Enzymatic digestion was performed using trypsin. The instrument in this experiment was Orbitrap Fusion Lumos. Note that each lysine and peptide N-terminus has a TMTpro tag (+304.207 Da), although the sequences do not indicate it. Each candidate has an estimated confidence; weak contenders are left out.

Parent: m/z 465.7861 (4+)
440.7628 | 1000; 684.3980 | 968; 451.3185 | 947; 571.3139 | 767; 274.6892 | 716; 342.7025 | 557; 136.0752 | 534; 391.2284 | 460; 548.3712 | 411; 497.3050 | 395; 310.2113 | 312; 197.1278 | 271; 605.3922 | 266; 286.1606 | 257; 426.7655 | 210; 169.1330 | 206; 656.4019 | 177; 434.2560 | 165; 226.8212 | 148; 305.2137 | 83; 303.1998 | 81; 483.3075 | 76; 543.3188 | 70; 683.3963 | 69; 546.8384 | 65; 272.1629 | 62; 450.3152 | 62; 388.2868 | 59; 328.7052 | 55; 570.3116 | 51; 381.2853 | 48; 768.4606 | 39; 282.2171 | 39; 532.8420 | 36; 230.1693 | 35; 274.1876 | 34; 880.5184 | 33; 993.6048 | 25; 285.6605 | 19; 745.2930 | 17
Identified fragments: 451.3185 (y1), 548.3712 (y2), 274.6892 (y2++), 605.3922 (y3), 303.1998 (y3++), 768.4606 (y4), 434.2560 (b1), 571.3139 (b2), 286.1606 (b2++), 684.3980 (b3), 342.7025 (b3++), 391.2284 (b4++), 880.5184 (b5), 440.7628 (b5++), 993.6048 (b6), 497.3050 (b6++), 546.8384 (b7++), 543.3188 (a2), 656.4019 (a3), 169.1330 (PV-CO internal), 197.1278 (PV internal), 310.2113 (IPV internal), 136.0752 (immonium Y), 305.2137 (whole tag)
Possible peptides:
1. EHIPVLVYGPK (prob. 99%)
Mods: only the fixed ones | Chemical formula: C76[13C]14H144N16[15N]4O21 | Share of listed intensity explained: 90% | Cleavages seen: 10 of 10 | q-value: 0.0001 | Observed mass: 1859.115 Da